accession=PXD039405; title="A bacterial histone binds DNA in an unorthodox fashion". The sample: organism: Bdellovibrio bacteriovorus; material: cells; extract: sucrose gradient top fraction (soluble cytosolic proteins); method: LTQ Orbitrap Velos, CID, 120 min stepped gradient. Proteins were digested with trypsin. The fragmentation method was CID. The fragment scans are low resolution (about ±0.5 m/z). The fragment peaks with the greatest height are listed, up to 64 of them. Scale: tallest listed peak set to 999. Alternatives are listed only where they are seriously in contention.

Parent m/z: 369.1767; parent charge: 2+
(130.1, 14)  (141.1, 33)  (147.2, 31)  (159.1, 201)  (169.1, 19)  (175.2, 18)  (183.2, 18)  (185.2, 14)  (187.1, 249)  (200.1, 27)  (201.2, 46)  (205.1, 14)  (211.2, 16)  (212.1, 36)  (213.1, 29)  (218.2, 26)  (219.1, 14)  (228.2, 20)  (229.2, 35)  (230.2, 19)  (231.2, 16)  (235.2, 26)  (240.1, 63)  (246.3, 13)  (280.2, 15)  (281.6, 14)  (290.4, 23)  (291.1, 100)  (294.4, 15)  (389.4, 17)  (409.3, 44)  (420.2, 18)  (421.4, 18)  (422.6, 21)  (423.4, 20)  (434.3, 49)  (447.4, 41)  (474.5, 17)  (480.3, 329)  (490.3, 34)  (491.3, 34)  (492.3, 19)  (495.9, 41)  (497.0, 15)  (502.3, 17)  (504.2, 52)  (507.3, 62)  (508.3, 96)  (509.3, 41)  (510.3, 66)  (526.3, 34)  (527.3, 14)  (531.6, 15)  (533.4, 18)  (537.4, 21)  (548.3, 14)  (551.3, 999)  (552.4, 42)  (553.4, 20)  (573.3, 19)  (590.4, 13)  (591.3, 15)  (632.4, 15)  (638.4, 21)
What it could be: {"DAADFAK": "90%"}
Modified residues: none; Formula: C32H48N8O12; Error: -0.4 ppm; Matched intensity: 58%; Backbone bonds with an ion: 4 of 6; Order not shown by the fragments: D1-A2, D4-F5
Explained peaks: 147.2 -> y1; 159.1 -> a2; 187.1 -> b2; 200.1 -> y2-H2O; 201.2 -> y2-NH3; 218.2 -> y2; 240.1 -> b3-H2O; 480.3 -> y4; 551.3 -> y5; 552.4 -> y5 isotope